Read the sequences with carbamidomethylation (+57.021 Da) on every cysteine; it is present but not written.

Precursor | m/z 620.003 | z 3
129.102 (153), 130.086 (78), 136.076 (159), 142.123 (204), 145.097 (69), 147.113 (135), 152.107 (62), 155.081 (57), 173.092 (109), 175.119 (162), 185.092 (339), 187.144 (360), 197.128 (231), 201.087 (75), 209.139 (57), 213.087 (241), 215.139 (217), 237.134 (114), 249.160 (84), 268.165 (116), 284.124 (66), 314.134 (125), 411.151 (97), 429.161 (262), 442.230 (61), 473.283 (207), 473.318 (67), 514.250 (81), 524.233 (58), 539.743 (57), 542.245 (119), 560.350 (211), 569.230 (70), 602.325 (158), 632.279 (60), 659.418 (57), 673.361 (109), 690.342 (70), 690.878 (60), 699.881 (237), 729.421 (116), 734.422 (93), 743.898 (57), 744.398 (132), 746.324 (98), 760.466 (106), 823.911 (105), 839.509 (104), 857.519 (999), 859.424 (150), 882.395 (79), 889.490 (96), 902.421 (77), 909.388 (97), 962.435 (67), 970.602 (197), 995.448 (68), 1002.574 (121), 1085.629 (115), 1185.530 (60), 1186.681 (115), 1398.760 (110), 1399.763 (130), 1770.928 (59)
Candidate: ITASSPDTDLPTVSGLRK
Confidence in the match: 99%
Modifications: none | Formula: C79H136N22O29 | Calculated monoisotopic mass: 1856.9844 Da | Intensity explained: 60% | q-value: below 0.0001 | Organism: Dicentrarchus labrax | Order not shown by the fragments: I1-T2, A3-S5, P6-D7, G15-R17
Peak assignments:
  147.113 y1 +K
  473.318 y4 +GLR
  560.350 y5 +S
  659.418 y6 +V
  760.466 y7 +T
  857.519 y8 +P
  970.602 y9 +L
  1085.629 y10 +D
  1186.681 y11 +T
  1398.760 y13 +PD
  699.881 y13(2+)
  215.139 b2 +IT
  129.102 y1-H2O
  130.086 y1-NH3
  839.509 y8-H2O
  690.878 y13-H2O(2+)
  197.128 b2-H2O
  268.165 b3-H2O
  442.230 b5-H2O
  187.144 a2
  145.097 internal TA-CO
  155.081 internal TA-H2O
  173.092 internal TA
  185.092 internal SP
  213.087 internal PD
  314.134 internal PDT
  429.161 internal PDTD
  542.245 internal PDTDL
  1399.763 y13 M+1

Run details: In terms of species, the sample is from Dicentrarchus labrax. The sample: material: liver; time: 85 days of feeding. Protein cleavage by trypsin. Data acquired on Q Exactive.